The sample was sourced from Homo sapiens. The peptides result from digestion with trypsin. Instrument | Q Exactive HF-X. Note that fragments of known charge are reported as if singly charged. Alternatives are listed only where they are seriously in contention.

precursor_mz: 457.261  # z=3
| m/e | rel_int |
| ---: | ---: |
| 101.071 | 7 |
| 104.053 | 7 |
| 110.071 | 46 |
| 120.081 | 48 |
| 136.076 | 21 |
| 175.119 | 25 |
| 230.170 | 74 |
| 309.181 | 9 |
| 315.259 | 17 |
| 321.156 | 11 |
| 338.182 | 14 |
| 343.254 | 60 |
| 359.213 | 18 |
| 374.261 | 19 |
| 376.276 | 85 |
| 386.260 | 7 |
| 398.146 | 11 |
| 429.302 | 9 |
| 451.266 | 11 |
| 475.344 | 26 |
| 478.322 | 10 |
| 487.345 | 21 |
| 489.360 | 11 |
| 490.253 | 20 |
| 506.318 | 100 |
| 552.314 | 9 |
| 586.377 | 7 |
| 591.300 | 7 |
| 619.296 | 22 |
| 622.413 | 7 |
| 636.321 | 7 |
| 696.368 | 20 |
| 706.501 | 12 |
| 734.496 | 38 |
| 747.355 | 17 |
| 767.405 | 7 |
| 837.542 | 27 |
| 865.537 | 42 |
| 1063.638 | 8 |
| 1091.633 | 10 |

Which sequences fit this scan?
#1 (+229.16)-LYPAGSTIYR (99%)

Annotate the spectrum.
136.076 → immonium Y
175.119 → y1
230.170 → cleaved tag
315.259 → a1
321.156 → y2-NH3
338.182 → y2
343.254 → b1
451.266 → y3
478.322 → a2
506.318 → b2
552.314 → y4
696.368 → y6
767.405 → y7